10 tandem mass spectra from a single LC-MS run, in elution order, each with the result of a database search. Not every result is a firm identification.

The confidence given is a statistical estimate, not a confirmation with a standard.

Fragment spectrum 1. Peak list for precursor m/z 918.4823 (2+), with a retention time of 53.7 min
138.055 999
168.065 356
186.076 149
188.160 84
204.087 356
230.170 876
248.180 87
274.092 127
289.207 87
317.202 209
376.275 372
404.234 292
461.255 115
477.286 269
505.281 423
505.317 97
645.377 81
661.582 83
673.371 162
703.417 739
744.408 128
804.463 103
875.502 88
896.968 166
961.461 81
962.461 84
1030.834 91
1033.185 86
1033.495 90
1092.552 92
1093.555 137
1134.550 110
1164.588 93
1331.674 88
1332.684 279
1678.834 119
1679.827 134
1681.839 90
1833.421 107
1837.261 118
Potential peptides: {"(tmt)-SSTPAAGC(cam)ATPTEK(tmt)": "99%"}
PTMs: a TMT 6/10/11-plex tag on the N-terminus, carbamidomethylation on C8 and a TMT 6/10/11-plex tag on K14; Chemical formula: C71[13C]8H132N18[15N]2O27S; Share of listed intensity explained: 52%
Peak labels: 230.170 (tag ion), 289.207 (a1), 317.202 (b1), 376.275 (y1), 404.234 (b2), 477.286 (a3), 505.281 (b3), 505.317 (y2), 645.377 (a5), 673.371 (b5), 703.417 (y4), 744.408 (b6), 804.463 (y5), 875.502 (y6), 961.461 (b8), 962.461 (b8 iso1), 1092.552 (y8), 1331.674 (y11)

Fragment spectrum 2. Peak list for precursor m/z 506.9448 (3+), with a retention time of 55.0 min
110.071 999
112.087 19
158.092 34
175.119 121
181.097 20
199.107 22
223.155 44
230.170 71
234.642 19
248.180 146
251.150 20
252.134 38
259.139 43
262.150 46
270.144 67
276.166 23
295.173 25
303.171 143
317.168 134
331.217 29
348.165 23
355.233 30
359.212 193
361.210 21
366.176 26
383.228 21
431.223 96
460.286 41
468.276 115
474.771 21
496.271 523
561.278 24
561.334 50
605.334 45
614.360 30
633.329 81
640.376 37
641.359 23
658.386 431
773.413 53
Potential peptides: {"(tmt)-EHHIDPTAITR": "99%"}
PTMs: a TMT 6/10/11-plex tag on the N-terminus; Chemical formula: C63[13C]4H108N19[15N]O20; Share of listed intensity explained: 87%
Peak labels: 110.071 (imm H), 112.087 (imm R-NH3), 158.092 (y1-NH3), 175.119 (y1), 181.097 (internal-PT-H2O), 199.107 (internal-PT), 223.155 (internal-HI-CO), 230.170 (tag ion), 251.150 (internal-HI), 252.134 (internal-PTA-H2O), 259.139 (y2-NH3), 270.144 (internal-PTA), 276.166 (y2), 317.168 (b3^2), 331.217 (a1), 359.212 (b1), 366.176 (internal-HID), 383.228 (internal-PTAI), 431.223 (b5^2), 460.286 (y4), 468.276 (a2), 496.271 (b2), 561.334 (y5), 605.334 (a3), 633.329 (b3), 640.376 (y6-H2O), 641.359 (y6-NH3), 658.386 (y6), 773.413 (y7)

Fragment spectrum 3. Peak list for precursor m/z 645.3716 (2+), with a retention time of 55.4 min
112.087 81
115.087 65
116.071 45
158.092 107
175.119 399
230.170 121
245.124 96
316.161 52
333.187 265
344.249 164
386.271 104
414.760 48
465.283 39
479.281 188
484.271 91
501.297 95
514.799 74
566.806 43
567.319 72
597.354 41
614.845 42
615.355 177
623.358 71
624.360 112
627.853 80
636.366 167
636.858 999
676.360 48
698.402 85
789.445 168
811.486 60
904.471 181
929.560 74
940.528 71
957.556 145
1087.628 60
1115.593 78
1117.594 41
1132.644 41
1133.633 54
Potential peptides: {"(tmt)-RDITLEASR": "99%"}
PTMs: a TMT 6/10/11-plex tag on the N-terminus; Chemical formula: C51[13C]4H97N16[15N]O18; Share of listed intensity explained: 76%
Peak labels: 112.087 (imm R-NH3), 158.092 (y1-NH3), 175.119 (y1), 230.170 (tag ion), 245.124 (y2-NH3), 316.161 (y3-NH3), 333.187 (y3), 386.271 (b1), 414.760 (b5^2), 479.281 (b6^2), 484.271 (b2-NH3), 501.297 (b2), 514.799 (b7^2), 597.354 (b3-NH3), 636.366 (p-H2O^2), 636.858 (p-NH3^2), 676.360 (y6), 698.402 (b4-NH3), 789.445 (y7), 811.486 (b5-NH3), 904.471 (y8), 929.560 (a6), 940.528 (b6-NH3), 957.556 (b6)

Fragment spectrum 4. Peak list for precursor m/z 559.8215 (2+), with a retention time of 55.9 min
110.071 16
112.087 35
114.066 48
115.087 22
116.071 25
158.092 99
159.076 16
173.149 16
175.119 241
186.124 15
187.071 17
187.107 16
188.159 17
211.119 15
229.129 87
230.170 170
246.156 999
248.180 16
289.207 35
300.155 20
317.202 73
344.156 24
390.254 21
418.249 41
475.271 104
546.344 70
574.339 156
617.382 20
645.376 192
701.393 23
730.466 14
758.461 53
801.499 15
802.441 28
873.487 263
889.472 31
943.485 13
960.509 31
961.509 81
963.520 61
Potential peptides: {"(tmt)-STGVALDAR": "99%"}
PTMs: a TMT 6/10/11-plex tag on the N-terminus; Chemical formula: C44[13C]4H84N13[15N]O16; Share of listed intensity explained: 87%
Peak labels: 112.087 (imm R-NH3), 158.092 (y1-NH3), 159.076 (internal-TG), 175.119 (y1), 187.071 (internal-DA), 229.129 (y2-NH3), 230.170 (tag ion), 246.156 (y2), 289.207 (a1), 300.155 (internal-ALD), 317.202 (b1), 344.156 (y3-NH3), 390.254 (a2), 418.249 (b2), 475.271 (b3), 546.344 (a4), 574.339 (b4), 617.382 (a5), 645.376 (b5), 701.393 (y7), 730.466 (a6), 758.461 (b6), 802.441 (y8), 873.487 (b7)

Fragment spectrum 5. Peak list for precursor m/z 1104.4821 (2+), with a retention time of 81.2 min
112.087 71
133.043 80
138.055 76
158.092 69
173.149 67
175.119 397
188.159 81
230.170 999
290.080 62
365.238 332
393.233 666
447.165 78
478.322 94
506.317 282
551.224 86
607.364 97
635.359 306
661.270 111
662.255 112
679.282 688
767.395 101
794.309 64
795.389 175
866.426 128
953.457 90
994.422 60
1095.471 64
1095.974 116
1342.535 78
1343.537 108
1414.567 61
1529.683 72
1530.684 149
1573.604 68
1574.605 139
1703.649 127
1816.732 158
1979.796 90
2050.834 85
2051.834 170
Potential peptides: {"(tmt)-YLEC(cam)ASC(cam)TSLDQSC(cam)ER": "99%"}
PTMs: a TMT 6/10/11-plex tag on the N-terminus, carbamidomethylation on C4, carbamidomethylation on C7 and carbamidomethylation on C14; Chemical formula: C85[13C]4H143N24[15N]O34S3; Share of listed intensity explained: 82%
Peak labels: 112.087 (imm R-NH3), 133.043 (imm C(cam)), 158.092 (y1-NH3), 175.119 (y1), 230.170 (tag ion), 290.080 (internal-EC(cam)), 365.238 (a1), 393.233 (b1), 447.165 (y3-NH3), 478.322 (a2), 506.317 (b2), 551.224 (y4), 607.364 (a3), 635.359 (b3), 661.270 (y5-H2O), 662.255 (y5-NH3), 679.282 (y5), 767.395 (a4), 794.309 (y6), 795.389 (b4), 866.426 (b5), 953.457 (b6), 994.422 (y8), 1095.471 (y9), 1095.974 (p-NH3^2), 1342.535 (y11), 1343.537 (y11 iso1), 1529.683 (b11), 1573.604 (y13)

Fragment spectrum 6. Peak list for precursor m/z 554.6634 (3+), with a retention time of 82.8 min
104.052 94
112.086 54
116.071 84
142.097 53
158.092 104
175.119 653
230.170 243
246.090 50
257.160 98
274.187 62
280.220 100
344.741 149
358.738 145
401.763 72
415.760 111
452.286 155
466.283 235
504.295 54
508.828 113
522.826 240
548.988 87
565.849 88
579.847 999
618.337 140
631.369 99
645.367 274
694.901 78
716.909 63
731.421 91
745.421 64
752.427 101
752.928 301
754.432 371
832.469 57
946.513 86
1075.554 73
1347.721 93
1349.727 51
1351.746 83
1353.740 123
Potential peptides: {"(tmt)-K(tmt)ENTLNMVVR": "99%"}
PTMs: a TMT 6/10/11-plex tag on the N-terminus and a TMT 6/10/11-plex tag on K1; Chemical formula: C66[13C]8H130N18[15N]2O20S; Share of listed intensity explained: 65%
Peak labels: 104.052 (imm M), 112.086 (imm R-NH3), 158.092 (y1-NH3), 175.119 (y1), 230.170 (tag ion), 246.090 (internal-NM), 257.160 (y2-NH3), 274.187 (y2), 358.738 (b2^2), 415.760 (b3^2), 466.283 (b4^2), 504.295 (y4), 522.826 (b5^2), 548.988 (p-NH3^3), 579.847 (b6^2), 618.337 (y5), 645.367 (b7^2), 694.901 (b8^2), 731.421 (y6), 832.469 (y7), 946.513 (y8), 1075.554 (y9)

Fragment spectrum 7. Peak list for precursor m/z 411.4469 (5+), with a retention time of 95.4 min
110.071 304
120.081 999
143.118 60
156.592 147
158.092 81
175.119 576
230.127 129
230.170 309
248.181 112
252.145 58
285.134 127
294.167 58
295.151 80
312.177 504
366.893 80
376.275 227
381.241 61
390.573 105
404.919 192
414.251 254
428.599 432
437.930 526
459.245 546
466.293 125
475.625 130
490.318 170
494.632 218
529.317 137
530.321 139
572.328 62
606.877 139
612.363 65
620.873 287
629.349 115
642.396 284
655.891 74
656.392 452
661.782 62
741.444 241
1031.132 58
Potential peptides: {"(tmt)-EK(tmt)RPEAAALGLFHR": "99%"}
PTMs: a TMT 6/10/11-plex tag on the N-terminus and a TMT 6/10/11-plex tag on K2; Chemical formula: C87[13C]8H155N25[15N]2O23; Share of listed intensity explained: 73%
Peak labels: 110.071 (imm H), 120.081 (imm F), 156.592 (y2^2), 158.092 (y1-NH3), 175.119 (y1), 230.127 (y3^2), 230.170 (tag ion), 285.134 (internal-FH), 294.167 (y2-H2O), 295.151 (y2-NH3), 312.177 (y2), 366.893 (b5^3), 390.573 (b6^3), 414.251 (b7^3), 437.930 (b8^3), 459.245 (y3), 475.625 (b9^3), 494.632 (b10^3), 572.328 (y4), 612.363 (b7-NH3^2), 620.873 (b7^2), 629.349 (y5), 656.392 (b8^2), 741.444 (b10^2)

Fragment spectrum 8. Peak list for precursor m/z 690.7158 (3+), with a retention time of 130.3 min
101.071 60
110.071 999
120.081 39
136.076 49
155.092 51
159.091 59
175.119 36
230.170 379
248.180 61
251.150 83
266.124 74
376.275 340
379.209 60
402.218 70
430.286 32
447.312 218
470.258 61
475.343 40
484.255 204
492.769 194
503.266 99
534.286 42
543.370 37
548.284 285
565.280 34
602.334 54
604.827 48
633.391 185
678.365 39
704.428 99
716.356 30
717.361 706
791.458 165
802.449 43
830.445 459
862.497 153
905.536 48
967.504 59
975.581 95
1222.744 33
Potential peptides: {"(tmt)-SGEVDLHQLASAWAK(tmt)": "99%"}
PTMs: a TMT 6/10/11-plex tag on the N-terminus and a TMT 6/10/11-plex tag on K15; Chemical formula: C87[13C]8H150N22[15N]2O27; Share of listed intensity explained: 85%
Peak labels: 101.071 (imm Q), 110.071 (imm H), 159.091 (imm W), 230.170 (tag ion), 251.150 (internal-LH), 266.124 (internal-HQ), 376.275 (y1), 379.209 (internal-LHQ), 430.286 (y2-NH3), 447.312 (y2), 484.255 (b7^2), 503.266 (b3), 548.284 (b8^2), 602.334 (b4), 604.827 (b9^2), 633.391 (y3), 704.428 (y4), 717.361 (b5), 791.458 (y5), 802.449 (a6), 830.445 (b6), 862.497 (y6), 967.504 (b7), 975.581 (y7)

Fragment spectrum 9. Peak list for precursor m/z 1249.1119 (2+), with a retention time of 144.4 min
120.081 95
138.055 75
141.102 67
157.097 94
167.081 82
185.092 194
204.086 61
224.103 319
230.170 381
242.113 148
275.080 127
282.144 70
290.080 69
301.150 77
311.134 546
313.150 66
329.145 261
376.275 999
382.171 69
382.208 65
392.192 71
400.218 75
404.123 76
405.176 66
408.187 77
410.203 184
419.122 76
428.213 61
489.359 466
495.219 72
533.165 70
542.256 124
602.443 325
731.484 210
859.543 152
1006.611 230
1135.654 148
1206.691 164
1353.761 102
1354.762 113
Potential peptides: {"(ac)-AAPSGSVNC(cam)EEFAEFQELLK(tmt)": "99%"}
PTMs: acetylation on the N-terminus, carbamidomethylation on C9 and a TMT 6/10/11-plex tag on K20; Chemical formula: C107[13C]4H170N25[15N]O37S; Share of listed intensity explained: 82%
Peak labels: 120.081 (imm F), 157.097 (a2), 167.081 (b2-H2O), 185.092 (b2), 224.103 (internal-PSG-H2O), 230.170 (tag ion), 242.113 (internal-PSG), 275.080 (internal-NC(cam)), 282.144 (b3), 290.080 (internal-C(cam)E), 301.150 (internal-SVN), 313.150 (internal-APSG), 329.145 (internal-PSGS), 376.275 (y1), 404.123 (internal-NC(cam)E), 405.176 (internal-EFQ), 408.187 (b5-H2O), 419.122 (internal-C(cam)EE), 428.213 (internal-PSGSV), 489.359 (y2), 495.219 (b6-H2O), 533.165 (internal-NC(cam)EE), 542.256 (internal-PSGSVN), 602.443 (y3), 731.484 (y4), 859.543 (y5), 1006.611 (y6), 1135.654 (y7), 1206.691 (y8), 1353.761 (y9), 1354.762 (y9 iso1)

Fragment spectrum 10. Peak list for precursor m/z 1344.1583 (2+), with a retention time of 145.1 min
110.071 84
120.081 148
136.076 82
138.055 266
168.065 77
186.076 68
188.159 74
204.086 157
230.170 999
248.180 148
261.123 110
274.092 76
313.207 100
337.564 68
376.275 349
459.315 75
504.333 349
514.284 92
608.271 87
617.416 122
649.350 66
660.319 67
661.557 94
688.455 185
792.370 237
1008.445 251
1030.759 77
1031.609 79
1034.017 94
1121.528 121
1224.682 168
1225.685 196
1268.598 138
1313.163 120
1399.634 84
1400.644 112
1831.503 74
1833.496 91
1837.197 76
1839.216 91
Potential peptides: {"(tmt)-M(ox)SNYDTDLFMPYFEAIQK(tmt)": "65%", "(tmt)-MSNYDTDLFM(ox)PYFEAIQK(tmt)": "25%"}
The fragments leave the site open.
Peak labels, assuming the first: 120.081 (imm F), 136.076 (imm Y), 230.170 (tag ion), 376.275 (y1), 504.333 (y2), 514.284 (b3-CH4SO), 608.271 (internal-PYFEA), 617.416 (y3), 688.455 (y4), 792.370 (b5-CH4SO), 1008.445 (b7-CH4SO), 1121.528 (b8-CH4SO), 1224.682 (y8), 1225.685 (y8 iso1), 1268.598 (b9-CH4SO), 1399.634 (b10-CH4SO), 1400.644 (b10-CH4SO iso1)

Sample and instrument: Sample source (organism): Mus musculus. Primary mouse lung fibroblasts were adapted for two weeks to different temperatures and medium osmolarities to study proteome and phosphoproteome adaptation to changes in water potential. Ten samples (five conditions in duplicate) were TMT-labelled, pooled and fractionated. Sample details: material: primary lung fibroblasts; tmt channels: control, hypoosmotic, hyperosmotic, low temperature, high temperature (duplicates) mixed in one run. Protease for the digest: trypsin. Instrument: Q Exactive (fragmentation by HCD).